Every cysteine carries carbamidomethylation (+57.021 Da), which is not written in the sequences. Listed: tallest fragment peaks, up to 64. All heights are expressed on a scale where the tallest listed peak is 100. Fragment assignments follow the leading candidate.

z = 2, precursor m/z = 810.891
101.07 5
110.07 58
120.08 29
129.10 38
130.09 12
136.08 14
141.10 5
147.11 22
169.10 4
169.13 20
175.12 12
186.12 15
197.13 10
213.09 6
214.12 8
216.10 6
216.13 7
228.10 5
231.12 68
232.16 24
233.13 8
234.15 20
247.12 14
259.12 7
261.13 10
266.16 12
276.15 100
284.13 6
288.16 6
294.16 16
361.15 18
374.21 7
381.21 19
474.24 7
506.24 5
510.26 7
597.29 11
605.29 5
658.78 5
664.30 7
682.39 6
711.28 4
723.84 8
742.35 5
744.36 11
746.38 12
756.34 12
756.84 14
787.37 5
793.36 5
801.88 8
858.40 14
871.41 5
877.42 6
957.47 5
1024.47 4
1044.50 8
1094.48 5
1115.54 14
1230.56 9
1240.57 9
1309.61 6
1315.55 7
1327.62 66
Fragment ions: 110.07 (Imm-H), 120.08 (Imm-F), 129.10 (a1), 130.09 (y1-NH3), 147.11 (y1), 186.12 (internal VN-CO), 213.09 (internal PD), 214.12 (internal VN), 216.13 (y2-H2O), 234.15 (y2), 266.16 (a2), 276.15 (b2-H2O), 284.13 (internal PDA), 294.16 (b2), 381.21 (y3), 506.24 (b4), 510.26 (y4), 597.29 (y5), 664.30 (b6), 723.84 (y13-H2O++), 744.36 (y6), 801.88 (parent-H2O++), 858.40 (y7), 877.42 (b8), 957.47 (y8), 1044.50 (y9), 1115.54 (y10), 1230.56 (y11), 1240.57 (b11), 1309.61 (y12-H2O), 1327.62 (y12)
Best match: [Formyl]-KHPDASVNFSEFSK - 0.80

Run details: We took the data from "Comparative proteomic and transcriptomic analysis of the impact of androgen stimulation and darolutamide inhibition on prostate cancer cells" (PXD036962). Organism(s): Homo sapiens. The proteins had been digested by trypsin. Spectra were acquired by HCD fragmentation; the instrument was Q Exactive Plus.